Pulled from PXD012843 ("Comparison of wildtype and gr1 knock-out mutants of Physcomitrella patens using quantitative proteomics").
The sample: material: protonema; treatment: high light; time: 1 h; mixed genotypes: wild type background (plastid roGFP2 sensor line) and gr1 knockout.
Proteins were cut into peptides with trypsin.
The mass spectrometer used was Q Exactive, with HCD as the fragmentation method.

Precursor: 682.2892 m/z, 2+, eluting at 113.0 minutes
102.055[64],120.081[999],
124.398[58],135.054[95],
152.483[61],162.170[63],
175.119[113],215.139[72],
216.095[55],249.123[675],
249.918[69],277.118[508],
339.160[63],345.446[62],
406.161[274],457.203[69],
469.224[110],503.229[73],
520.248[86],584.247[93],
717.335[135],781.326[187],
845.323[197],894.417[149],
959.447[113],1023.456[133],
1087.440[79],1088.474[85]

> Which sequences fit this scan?
  FEELNM(ox)DM(ox)FR (prob. 99%)

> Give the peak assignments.
102.055 Imm-E, 120.081 Imm-F, 175.119 y1, 249.123 a2, 277.118 b2, 406.161 b3, 469.224 y3, 520.248 y4-64, 584.247 y4, 781.326 y6-64, 845.323 y6, 894.417 y7-64, 1023.456 y8-64, 1087.440 y8

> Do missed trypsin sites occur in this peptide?
None.

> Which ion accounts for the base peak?
m/z 120.081 is labelled Imm-F, which refers to the immonium ion of phenylalanine.